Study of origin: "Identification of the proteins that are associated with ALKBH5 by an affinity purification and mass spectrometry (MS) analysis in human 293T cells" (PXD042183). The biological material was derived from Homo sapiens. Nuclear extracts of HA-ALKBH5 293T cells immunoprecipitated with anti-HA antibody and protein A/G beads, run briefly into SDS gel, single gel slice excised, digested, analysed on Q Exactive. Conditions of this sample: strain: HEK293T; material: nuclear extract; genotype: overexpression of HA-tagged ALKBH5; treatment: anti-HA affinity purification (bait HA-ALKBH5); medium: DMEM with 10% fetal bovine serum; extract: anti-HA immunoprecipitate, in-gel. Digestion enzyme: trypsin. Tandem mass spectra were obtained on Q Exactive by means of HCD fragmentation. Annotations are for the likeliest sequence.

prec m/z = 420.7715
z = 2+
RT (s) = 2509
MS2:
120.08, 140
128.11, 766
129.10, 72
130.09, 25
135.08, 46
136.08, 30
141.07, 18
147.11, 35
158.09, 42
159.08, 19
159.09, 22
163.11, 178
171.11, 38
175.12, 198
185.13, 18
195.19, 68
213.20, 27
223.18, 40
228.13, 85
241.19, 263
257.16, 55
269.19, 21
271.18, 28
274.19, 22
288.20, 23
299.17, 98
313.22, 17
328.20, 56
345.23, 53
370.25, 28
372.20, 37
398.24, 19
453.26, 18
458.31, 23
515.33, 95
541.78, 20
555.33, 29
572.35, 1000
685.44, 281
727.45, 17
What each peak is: a1 128.11; y1-NH3 158.09; int(LG) 171.11; y1 175.12; int(LA) 185.13; int(LGG) 228.13; a2 241.19; y2-NH3 257.16; b2 269.19; y2 274.19; int(GGLA) 299.17; y3-NH3 328.20; y3 345.23; y4 458.31; y5 515.33; y6-NH3 555.33; y6 572.35; y7 685.44
Call: [Acetyl]-LLGGLAVR (0.90)
PTMs: acetylation on the N-terminus
Molecular formula: C38H69N11O10
Monoisotopic mass: 839.5229 Da
Precursor error: +6.6 ppm
Explained intensity: 77%
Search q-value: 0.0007
Protein match: Small ribosomal subunit protein uS3 (RPS3, P23396)
Protein positions: 109-116
Protein's organism: Homo sapiens
Stretches of unproven order: none